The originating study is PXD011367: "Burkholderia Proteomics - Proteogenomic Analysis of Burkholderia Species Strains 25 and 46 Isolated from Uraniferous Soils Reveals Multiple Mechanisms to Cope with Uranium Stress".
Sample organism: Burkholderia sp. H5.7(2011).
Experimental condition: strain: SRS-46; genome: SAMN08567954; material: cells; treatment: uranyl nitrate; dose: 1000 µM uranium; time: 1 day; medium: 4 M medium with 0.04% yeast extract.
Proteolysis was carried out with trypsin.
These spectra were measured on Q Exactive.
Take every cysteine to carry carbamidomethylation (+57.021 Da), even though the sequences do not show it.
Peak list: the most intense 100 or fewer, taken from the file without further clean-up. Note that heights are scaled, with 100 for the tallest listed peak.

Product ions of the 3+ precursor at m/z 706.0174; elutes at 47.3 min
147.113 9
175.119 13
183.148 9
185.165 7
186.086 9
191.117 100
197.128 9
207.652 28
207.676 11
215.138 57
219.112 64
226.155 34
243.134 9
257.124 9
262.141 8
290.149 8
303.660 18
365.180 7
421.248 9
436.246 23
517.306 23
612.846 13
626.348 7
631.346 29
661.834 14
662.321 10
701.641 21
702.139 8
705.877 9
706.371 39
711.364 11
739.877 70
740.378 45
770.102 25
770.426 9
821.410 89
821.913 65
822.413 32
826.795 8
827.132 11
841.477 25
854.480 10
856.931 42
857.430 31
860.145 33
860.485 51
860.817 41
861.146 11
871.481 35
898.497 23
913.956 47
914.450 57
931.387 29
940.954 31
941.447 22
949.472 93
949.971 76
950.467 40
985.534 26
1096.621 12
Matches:
1. AFANAYGVDVTSGPLNGLTAR + a sodium ion in place of a proton (+21.982 Da) (site open)	0.90
Neutral mass: 2115.030 Da
Labelled peaks:
175.119,y1
186.086,internal-AN
191.117,a2
197.128,internal-LT-H2O
215.138,internal-LT
219.112,b2
257.124,internal-ANA
290.149,b3
421.248,y8++
517.306,y5
631.346,y6
661.834,y13++
711.364,y14++
739.877,y15++
740.378,y15++ 13C
821.410,y16++
821.913,y16++ 13C
822.413,y16++ 13C2
841.477,y8
856.931,y17++
857.430,y17++ 13C
898.497,y9
913.956,y18++
914.450,y18++ 13C
931.387,b9
940.954,y19-NH3++
949.472,y19++
949.971,y19++ 13C
950.467,y19++ 13C2
985.534,y10